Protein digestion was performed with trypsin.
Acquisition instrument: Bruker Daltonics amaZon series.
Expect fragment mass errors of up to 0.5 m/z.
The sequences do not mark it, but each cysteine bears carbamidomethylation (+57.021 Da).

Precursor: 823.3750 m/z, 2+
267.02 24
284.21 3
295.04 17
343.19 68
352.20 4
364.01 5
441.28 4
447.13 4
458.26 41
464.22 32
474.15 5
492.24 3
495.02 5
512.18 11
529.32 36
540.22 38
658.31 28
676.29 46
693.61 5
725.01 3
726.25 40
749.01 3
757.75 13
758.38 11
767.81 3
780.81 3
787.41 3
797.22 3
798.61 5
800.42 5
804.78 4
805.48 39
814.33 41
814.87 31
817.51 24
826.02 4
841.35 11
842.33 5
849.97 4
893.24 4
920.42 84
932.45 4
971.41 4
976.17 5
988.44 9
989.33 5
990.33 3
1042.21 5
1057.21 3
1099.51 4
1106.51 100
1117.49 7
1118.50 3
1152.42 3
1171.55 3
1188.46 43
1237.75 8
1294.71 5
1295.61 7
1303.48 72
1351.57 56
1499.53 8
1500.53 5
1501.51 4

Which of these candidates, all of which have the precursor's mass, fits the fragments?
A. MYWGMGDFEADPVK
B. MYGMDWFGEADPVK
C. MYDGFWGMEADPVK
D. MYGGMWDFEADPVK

Option D. The matched b and y ions number 17 for A, 15 for B, 14 for C and 22 for D.

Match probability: 99%
Assignments:
mz,ion
1106.51,y9
920.42,y8
1303.48,b11
343.19,y3
1351.57,y12
676.29,y12 2+
1188.46,b10
458.26,y4
814.33,precursor-H2O 2+
726.25,b6
805.48,y7
540.22,b5
529.32,y5
658.31,y6
267.02,a2
295.04,b2
757.75,y13 2+
512.18,a5
841.35,b7
988.44,b8
1499.53,b13
1117.49,b9
1500.53,b13 isotope
1294.71,y11
842.33,b7 isotope
989.33,b8 isotope
1099.51,b9-H2O
441.28,y4-NH3
352.20,b3
787.41,y7-H2O
1118.50,b9 isotope